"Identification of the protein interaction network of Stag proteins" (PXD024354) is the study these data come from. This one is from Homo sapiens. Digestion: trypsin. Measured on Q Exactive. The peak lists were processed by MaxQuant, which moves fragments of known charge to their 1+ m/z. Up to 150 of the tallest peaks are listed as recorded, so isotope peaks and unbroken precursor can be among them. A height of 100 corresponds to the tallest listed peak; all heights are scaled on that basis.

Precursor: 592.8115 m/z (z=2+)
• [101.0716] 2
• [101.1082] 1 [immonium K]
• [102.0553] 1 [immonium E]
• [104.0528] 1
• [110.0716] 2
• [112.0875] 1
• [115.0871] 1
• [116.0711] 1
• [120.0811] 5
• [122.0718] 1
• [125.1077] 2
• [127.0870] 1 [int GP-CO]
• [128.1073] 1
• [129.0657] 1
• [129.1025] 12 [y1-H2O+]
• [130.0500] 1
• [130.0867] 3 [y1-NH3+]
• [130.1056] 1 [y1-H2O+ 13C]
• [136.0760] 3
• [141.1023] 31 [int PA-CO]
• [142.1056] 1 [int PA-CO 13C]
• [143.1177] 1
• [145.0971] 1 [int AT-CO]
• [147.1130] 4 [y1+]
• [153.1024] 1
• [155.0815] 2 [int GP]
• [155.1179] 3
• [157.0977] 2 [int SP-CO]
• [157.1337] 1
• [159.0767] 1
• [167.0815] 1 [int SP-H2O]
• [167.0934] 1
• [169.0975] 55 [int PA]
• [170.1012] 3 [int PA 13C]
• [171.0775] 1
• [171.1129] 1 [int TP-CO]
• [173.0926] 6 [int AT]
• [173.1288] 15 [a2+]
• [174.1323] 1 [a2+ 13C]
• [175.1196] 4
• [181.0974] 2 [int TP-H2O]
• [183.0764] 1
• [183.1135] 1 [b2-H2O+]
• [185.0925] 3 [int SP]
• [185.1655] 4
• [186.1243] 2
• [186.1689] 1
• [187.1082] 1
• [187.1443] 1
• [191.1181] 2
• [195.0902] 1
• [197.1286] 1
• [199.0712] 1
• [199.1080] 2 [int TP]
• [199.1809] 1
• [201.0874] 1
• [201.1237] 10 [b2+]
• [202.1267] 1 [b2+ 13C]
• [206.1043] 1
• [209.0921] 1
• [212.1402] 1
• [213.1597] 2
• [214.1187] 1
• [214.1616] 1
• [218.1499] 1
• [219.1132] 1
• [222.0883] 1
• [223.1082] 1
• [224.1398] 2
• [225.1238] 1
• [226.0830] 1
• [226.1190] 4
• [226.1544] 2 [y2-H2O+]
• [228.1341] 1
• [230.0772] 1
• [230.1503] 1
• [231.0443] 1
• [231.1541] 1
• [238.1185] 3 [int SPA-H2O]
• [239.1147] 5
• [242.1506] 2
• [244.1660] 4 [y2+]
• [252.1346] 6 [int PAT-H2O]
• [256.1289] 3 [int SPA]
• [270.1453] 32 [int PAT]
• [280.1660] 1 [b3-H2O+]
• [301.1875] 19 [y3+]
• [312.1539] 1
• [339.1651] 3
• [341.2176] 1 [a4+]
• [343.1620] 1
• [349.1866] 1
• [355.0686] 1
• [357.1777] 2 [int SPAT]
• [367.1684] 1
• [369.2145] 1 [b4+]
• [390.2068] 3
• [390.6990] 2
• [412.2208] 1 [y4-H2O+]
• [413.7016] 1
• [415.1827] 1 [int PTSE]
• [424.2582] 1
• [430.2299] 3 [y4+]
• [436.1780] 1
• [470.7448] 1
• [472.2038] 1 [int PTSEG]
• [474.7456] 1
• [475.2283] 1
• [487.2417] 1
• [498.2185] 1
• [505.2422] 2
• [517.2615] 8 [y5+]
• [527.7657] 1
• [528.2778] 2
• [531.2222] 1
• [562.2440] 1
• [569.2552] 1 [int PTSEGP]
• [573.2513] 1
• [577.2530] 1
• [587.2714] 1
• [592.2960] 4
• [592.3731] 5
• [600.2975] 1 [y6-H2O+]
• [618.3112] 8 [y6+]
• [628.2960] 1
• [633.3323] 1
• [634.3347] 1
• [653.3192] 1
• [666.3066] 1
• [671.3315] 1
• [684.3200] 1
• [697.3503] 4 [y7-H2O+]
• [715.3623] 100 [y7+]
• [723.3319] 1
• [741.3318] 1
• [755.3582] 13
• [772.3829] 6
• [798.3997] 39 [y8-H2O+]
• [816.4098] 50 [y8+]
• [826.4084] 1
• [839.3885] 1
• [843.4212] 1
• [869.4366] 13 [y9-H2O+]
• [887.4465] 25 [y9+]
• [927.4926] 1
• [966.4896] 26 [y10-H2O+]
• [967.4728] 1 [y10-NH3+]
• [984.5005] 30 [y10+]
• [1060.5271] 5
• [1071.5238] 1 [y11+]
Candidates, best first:
#1 LSPATPTSEGPK (almost certain)
Modifications: none
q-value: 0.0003
Species: Homo sapiens